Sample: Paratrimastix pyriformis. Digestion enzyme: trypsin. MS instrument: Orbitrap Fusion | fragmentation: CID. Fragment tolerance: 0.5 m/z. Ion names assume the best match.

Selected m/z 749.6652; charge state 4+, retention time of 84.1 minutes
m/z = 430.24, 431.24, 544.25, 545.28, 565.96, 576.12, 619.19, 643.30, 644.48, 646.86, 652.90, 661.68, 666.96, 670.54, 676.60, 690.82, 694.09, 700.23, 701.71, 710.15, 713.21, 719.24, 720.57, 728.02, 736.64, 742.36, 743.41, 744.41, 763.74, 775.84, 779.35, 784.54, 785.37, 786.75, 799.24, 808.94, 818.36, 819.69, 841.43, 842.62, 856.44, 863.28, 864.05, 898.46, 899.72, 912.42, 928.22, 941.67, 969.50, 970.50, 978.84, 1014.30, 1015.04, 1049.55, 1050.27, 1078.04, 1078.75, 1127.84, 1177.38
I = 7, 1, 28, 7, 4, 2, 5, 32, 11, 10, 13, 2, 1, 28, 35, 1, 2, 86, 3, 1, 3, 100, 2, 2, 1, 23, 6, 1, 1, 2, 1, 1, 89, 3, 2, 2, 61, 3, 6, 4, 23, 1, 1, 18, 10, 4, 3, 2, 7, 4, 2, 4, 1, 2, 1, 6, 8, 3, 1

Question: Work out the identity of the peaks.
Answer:
| m/z | ion |
|---|---|
| 430.24 | y4+ |
| 544.25 | y5+ +N |
| 643.30 | y6+ +V |
| 742.36 | y7+ +V |
| 841.43 | y8+ +V |
| 898.46 | y9+ +G |
| 969.50 | y10+ +A |
| 565.96 | b6++ |
| 928.22 | b13++ |
| 652.90 | b14+++ +T |
| 1014.30 | b15++ +A |
| 676.60 | b15+++ |
| 1078.04 | b17++ +AG |
| 719.24 | b17+++ |
| 1127.84 | b18++ +V |
| 785.37 | b19+++ +V |
| 818.36 | b20+++ +V |
| 856.44 | b21+++ +N |
| 700.23 | y14++ or b16+++ |
| 431.24 | y4+ isotope |
| 545.28 | y5+ isotope |
| 644.48 | y6+ isotope |
| 743.41 | y7+ isotope |
| 842.62 | y8+ isotope |
| 970.50 | y10+ isotope |

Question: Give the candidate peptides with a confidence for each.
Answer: (+229.16)-GTHTFK(+229.16)PQVAAEETAAGVVVNPASR - 99%

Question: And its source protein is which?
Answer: Nodal modulator 3 (PAPYR_3891, A0ABQ8UQM5), residues 440 to 464.

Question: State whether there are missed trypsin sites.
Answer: Missed cleavages: none.

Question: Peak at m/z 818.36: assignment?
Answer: mz=818.36; ion=b20+++; description=the first 20 residues (GTHTFKPQVAAEETAAGVVV), charge 3+

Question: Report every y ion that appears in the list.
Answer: y4, y5, y6, y7, y8, y9 and y10.